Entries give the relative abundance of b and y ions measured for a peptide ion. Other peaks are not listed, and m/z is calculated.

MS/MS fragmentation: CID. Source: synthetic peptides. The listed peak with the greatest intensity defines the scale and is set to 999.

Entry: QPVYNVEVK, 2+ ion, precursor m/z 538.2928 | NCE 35
147.113	1	y1+
226.119	11	b2+
246.181	320	y2+
294.671	5	y5++
325.187	13	b3+
375.224	668	y3+
376.203	134	y6++
425.737	920	y7++
474.263	828	y8++
474.292	828	y4+
488.250	31	b4+
588.335	814	y5+
602.293	3	b5+
701.362	5	b6+
751.398	999	y6+
830.404	118	b7+
850.467	162	y7+
929.473	147	b8+
947.520	7	y8+

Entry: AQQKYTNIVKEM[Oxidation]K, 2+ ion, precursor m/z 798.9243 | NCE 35
294.148	210	y2+
328.162	163	b3+
423.191	210	y3+
439.244	28	y7++
456.257	116	b4+
474.251	17	b8++
523.785	13	b9++
551.286	541	y4+
571.300	36	y9++
619.320	376	b5+
635.347	174	y10++
650.354	449	y5+
652.354	242	b11++
699.376	347	y11++
720.367	197	b6+
725.872	284	b12++
763.406	195	y12++
763.438	195	y6+
834.410	118	b7+
877.481	254	y7+
947.495	293	b8+
978.529	647	y8+
1046.563	642	b9+
1141.592	999	y9+
1174.658	410	b10+
1269.687	340	y10+
1303.700	442	b11+
1397.746	142	y11+
1450.736	22	b12+

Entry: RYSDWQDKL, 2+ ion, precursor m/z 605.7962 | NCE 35
252.145	1	y4++
260.197	151	y2+
320.172	32	b2+
345.184	1	y5++
354.659	61	b5++
375.224	110	y3+
407.204	48	b3+
418.688	6	b6++
446.214	1	y7++
476.201	20	b7++
503.282	20	y4+
522.231	999	b4+
527.746	1	y8++
540.249	87	b8++
689.362	542	y5+
708.310	330	b5+
804.389	11	y6+
836.369	716	b6+
891.421	12	y7+
951.396	827	b7+
1054.484	18	y8+
1079.490	78	b8+

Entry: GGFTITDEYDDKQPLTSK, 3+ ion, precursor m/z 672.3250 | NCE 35
234.145	8	y2+
262.119	29	b3+
273.168	9	y5++
335.193	12	y3+
363.166	90	b4+
401.245	13	y7++
448.277	51	y4+
476.250	128	b5+
516.272	18	y9++
545.329	65	y5+
577.298	27	b6+
597.804	47	y10++
662.325	57	y11++
671.794	2	b12++
673.388	5	y6+
692.325	16	b7+
719.838	176	y12++
735.823	33	b13++
770.362	999	y13++
784.349	3	b14++
801.483	5	y7+
821.368	4	b8+
826.904	371	y14++
840.891	13	b15++
877.428	497	y15++
891.415	13	b16++
916.510	10	y8+
934.931	12	b17++
979.473	6	y17++
984.431	2	b9+
1031.537	1	y9+
1099.458	13	b10+
1214.485	3	b11+
1342.580	1	b12+

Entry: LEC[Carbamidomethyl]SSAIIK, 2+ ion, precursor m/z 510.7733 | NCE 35
147.113	18	y1+
243.134	301	b2+
260.197	83	y2+
266.179	5	y5++
373.281	48	y3+
389.710	119	y7++
403.165	138	b3+
444.318	18	y4+
454.231	195	y8++
490.197	53	b4+
531.350	51	y5+
577.229	21	b5+
618.382	167	y6+
648.266	13	b6+
761.350	62	b7+
778.413	999	y7+
874.434	53	b8+
907.455	42	y8+